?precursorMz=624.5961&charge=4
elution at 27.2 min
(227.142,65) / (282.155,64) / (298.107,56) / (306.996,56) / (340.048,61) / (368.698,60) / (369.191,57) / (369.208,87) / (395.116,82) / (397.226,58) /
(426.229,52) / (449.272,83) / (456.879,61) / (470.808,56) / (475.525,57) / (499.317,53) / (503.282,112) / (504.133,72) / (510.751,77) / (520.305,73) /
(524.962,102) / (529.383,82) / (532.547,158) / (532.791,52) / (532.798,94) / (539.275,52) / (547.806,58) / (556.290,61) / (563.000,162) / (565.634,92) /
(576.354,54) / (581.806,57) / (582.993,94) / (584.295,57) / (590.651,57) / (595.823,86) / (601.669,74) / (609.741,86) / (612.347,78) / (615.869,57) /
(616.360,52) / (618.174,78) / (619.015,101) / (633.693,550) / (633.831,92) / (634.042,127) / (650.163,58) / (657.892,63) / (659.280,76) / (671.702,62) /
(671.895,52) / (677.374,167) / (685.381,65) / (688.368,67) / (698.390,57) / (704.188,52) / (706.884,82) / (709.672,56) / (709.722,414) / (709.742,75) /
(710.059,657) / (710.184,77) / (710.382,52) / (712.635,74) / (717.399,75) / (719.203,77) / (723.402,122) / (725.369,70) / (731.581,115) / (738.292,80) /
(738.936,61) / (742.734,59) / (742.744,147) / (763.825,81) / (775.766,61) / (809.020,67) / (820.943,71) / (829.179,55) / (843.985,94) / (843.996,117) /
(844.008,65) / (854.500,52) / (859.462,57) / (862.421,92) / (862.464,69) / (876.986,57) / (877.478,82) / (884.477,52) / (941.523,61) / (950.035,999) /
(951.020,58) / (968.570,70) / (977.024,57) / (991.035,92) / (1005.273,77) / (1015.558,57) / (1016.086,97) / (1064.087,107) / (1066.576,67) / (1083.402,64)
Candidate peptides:
#1 TAPVPMPDLKNVRSKIGSTENLK, 90%
Modified residues: none | Calculated mass: 2494.3577 Da | Mass error: -1.0 ppm | Cleavages seen: 7 of 22 | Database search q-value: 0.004 | Protein: Microtubule-associated protein tau (Mapt, P10637) | Residues the ladder does not order: T1-P3, P7-D8, L9-K10, N11-T19, E20-K23
Interpreted peaks: 950.035 y17 2+; 710.059 y19 3+ iso1; 633.693 y17 3+; 709.722 y19 3+; 677.374 y18 3+; 563.000 y15 3+; 742.744 y20 3+; 723.402 y13 2+; 843.996 y15 2+; 503.282 y4; 1064.087 y19 2+; 941.523 y17-NH3 2+; 1015.558 y18 2+

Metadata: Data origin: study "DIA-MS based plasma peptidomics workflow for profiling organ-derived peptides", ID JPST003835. In terms of species, the sample is from Mus musculus. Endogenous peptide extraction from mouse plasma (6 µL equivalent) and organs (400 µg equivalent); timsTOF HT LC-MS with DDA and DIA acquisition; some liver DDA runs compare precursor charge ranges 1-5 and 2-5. Sample details: material: kidney; extract: endogenous peptide extract. There was no protease digestion in this experiment. Acquisition was done on timsTOF HT.